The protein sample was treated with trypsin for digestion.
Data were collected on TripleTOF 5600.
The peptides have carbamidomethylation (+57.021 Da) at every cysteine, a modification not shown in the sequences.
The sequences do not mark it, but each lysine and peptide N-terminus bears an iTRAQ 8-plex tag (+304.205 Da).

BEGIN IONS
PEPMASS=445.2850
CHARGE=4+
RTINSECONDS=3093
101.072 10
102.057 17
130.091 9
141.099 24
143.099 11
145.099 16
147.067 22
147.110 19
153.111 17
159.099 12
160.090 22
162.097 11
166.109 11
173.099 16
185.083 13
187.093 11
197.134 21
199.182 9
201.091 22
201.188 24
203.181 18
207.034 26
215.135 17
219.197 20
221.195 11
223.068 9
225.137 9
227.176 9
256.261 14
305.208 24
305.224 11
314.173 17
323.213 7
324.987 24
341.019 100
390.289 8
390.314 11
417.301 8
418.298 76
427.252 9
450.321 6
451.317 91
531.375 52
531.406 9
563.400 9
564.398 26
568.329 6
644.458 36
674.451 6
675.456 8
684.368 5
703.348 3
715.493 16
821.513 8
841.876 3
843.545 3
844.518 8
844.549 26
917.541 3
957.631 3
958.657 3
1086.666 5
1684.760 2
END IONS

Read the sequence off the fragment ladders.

From precursor m/z 445.2850 and charge 4+, the neutral mass comes to 1777.111 Da.

y ions: C-terminus first, starting mass water plus a proton (19.018):
y1 451.317: +432.299 = K(+304.21)
y2 564.398: +113.081 = L/I
y4 821.513: +257.115 = a gap (could be A + W, or E + Q, in either order)
From the last y ion to the intact peptide (MH+): 956.61 = an open gap

We read the b series from the N-terminus, starting from a proton (1.007):
b1 418.298: +417.291 = L/I with the terminal +304.21
b2 531.375: +113.077 = L/I
b3 644.458: +113.083 = L/I
b4 715.493: +71.035 = A
b5 844.549: +129.056 = E
b6 957.631: +113.082 = L/I
b7 1086.666: +129.035 = E
Remainder from the last b ion to MH+ minus water: 673.44 = an open gap

Between the cleavages of b 1086.666 and y 564.398, by the precursor mass: 128.06 = Q

For the matched peptide, ILLAELEQLK, the calculated mass is 1777.117 Da. Note that the steps do not separate L from I.

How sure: 0.99
What each peak is:
451.32 y1+
564.40 y2+
821.51 y4+
418.30 b1+
531.38 b2+
644.46 b3+
715.49 b4+
844.55 b5+
957.63 b6+
1086.67 b7+
674.45 y3-H2O+
314.17 int. LAE
427.25 int. LLAE
101.07 Q immonium